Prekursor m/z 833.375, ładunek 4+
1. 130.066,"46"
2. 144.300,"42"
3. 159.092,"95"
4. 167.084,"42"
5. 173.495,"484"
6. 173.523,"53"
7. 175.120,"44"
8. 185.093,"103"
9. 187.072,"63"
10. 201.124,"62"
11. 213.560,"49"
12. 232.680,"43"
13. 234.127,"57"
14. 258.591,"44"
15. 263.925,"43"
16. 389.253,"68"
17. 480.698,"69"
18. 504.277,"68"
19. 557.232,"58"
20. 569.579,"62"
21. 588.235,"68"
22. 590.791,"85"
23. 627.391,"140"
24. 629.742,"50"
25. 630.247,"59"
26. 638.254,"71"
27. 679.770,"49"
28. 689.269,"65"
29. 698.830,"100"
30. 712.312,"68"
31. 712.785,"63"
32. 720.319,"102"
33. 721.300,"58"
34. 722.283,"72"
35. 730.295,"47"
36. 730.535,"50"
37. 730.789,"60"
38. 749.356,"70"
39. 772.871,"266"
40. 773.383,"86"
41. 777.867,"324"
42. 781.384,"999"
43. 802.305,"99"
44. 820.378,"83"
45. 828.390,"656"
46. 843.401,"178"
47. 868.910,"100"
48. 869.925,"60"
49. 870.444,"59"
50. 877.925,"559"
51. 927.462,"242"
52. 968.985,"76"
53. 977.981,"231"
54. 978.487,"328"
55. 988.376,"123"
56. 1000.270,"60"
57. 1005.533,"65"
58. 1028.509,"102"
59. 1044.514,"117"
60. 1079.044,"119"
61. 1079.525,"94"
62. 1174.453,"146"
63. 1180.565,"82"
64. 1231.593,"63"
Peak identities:
  175.120 y1 +R
  389.253 y3 +LT
  504.277 y4 +D
  843.401 y7 +SHD
  1180.565 y10 +HSI
  590.791 y10²⁺
  698.830 y12²⁺ +SE
  749.356 y13²⁺ +T
  777.867 y14²⁺ +G
  828.390 y15²⁺ +T
  877.925 y16²⁺ +V
  927.462 y17²⁺ +V
  977.981 y18²⁺ +T
  1028.509 y19²⁺ +T
  1079.044 y20²⁺ +T
  802.305 b7
  988.376 b8 +W
  1174.453 b10 +GE
  638.254 b11²⁺ +T
  868.910 y16-H2O²⁺
  968.985 y18-H2O²⁺
  629.742 b11-NH3²⁺
  679.770 b12-H2O²⁺
  730.295 b13-H2O²⁺
  730.789 b13-NH3²⁺
  187.072 int GE
  201.124 int TV
  159.092 immonium W
  630.247 b11-NH3²⁺ isotope
  978.487 y18²⁺ isotope
Suggested sequence: GDERDDNWGETTTVVTGTSEHSISHDDLTR, almost certain
PTMs: none; Formula: C135H208N42O57; Calculated mass: 3329.4668 Da; Intensity explained: 53%; Bond coverage: 16 of 29; Organism: Homo sapiens; Precursor neutral mass: 3329.471 Da; Stretches of unproven order: G1-N7, G9-E10, S19-E20, H21-I23, S24-D26, L28-T29

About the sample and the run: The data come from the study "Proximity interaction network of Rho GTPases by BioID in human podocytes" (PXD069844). Organism of origin: Homo sapiens. Conditions of this sample: material: immortalized podocytes, streptavidin pulldown; treatment: BioID bait Rac1; genotype: wild type. The enzyme used for digestion was trypsin. Data acquired on Orbitrap Fusion.